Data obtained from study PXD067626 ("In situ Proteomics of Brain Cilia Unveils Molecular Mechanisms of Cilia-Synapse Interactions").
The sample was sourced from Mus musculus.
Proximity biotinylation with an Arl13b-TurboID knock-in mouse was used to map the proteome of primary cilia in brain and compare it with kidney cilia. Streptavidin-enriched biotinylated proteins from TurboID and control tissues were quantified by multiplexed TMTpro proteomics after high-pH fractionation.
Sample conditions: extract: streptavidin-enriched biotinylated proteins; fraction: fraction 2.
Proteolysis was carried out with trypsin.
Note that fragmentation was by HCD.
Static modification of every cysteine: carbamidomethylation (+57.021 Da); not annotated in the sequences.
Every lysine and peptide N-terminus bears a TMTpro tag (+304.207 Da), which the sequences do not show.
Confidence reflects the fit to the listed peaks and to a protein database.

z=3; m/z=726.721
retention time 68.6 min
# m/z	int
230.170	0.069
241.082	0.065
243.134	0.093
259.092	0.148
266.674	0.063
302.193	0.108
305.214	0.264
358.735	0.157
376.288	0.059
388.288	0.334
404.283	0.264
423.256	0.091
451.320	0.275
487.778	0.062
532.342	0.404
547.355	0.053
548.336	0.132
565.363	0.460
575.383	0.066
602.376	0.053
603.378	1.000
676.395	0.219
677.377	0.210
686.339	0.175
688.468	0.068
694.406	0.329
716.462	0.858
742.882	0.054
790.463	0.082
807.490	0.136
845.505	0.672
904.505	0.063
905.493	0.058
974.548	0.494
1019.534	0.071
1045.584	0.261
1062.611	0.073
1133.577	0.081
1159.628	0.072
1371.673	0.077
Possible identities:
- VQALEEANN[Ammonia-loss]DLENK (70%)
Annotation: int(EE-H2O) at 241.08, int(LE) at 243.13, int(EE) at 259.09, whole tag at 305.21, a1 at 376.29, b1 at 404.28, y1 at 451.32, b2 at 532.34, y2-H2O at 547.36, y2-NH3 at 548.34, y2 at 565.36, a3 at 575.38, b3 at 603.38, y3-H2O at 676.40, y3-NH3 at 677.38, a4 at 688.47, y3 at 694.41, b4 at 716.46, y4-NH3 at 790.46, y4 at 807.49, b5 at 845.51, y5-H2O at 904.51, y5-NH3 at 905.49, b6 at 974.55, y6 at 1019.53, b7 at 1045.58, y7 at 1133.58, b8 at 1159.63, b10 at 1371.67